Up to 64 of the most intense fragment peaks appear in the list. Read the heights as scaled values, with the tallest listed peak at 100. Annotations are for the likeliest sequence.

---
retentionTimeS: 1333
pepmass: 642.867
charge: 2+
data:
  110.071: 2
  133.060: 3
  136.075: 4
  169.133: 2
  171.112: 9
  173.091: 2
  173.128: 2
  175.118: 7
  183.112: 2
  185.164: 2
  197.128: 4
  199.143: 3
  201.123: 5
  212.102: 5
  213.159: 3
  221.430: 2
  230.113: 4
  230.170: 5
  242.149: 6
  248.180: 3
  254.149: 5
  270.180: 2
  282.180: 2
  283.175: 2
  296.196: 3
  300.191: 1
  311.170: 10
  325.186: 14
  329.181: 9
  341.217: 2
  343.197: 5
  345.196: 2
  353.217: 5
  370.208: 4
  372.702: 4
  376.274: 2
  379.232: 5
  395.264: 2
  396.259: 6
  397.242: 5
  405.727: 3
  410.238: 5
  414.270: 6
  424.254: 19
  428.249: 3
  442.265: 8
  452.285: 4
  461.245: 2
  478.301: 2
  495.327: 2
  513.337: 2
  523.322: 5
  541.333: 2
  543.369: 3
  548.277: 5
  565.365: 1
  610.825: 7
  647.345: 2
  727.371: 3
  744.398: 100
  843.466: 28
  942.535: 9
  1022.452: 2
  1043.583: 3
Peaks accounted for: 175.118 (y1 +R), 461.245 (y5), 548.277 (y6 +S), 647.345 (y7 +V), 744.398 (y8 +P), 372.702 (y8^2), 843.466 (y9 +V), 942.535 (y10 +V), 1043.583 (y11 +T), 171.112 (b2 +LG), 242.149 (b3 +A), 343.197 (b4 +T), 442.265 (b5 +V), 541.333 (b6 +V), 727.371 (y8-NH3), 325.186 (b4-H2O), 424.254 (b5-H2O), 523.322 (b6-H2O), 414.270 (a5), 513.337 (a6), 169.133 (internal VP-CO), 173.091 (internal AT), 173.128 (internal TV-CO), 183.112 (internal TV-H2O), 197.128 (internal VP), 199.143 (internal VV), 201.123 (internal TV), 212.102 (internal GAT-H2O), 230.113 (internal GAT), 282.180 (internal TVV-H2O), 296.196 (internal VVP), 300.191 (internal TVV), 329.181 (internal GATV), 395.264 (internal VVPV), 397.242 (internal TVVP)
Matches:
1) LGATVVPVSGGATR | 0.99
Mods: none; Theoretical neutral mass: 1283.7197 Da; Share of listed intensity explained: 74%; Order not shown by the fragments: L1-G2, G10-T13

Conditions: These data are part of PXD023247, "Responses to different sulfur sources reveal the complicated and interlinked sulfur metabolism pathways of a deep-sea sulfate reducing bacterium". The sample analysed here came from Oceanidesulfovibrio marinus. Digestion of the proteins employed trypsin. Which instrument and fragmentation? Q Exactive Plus and HCD.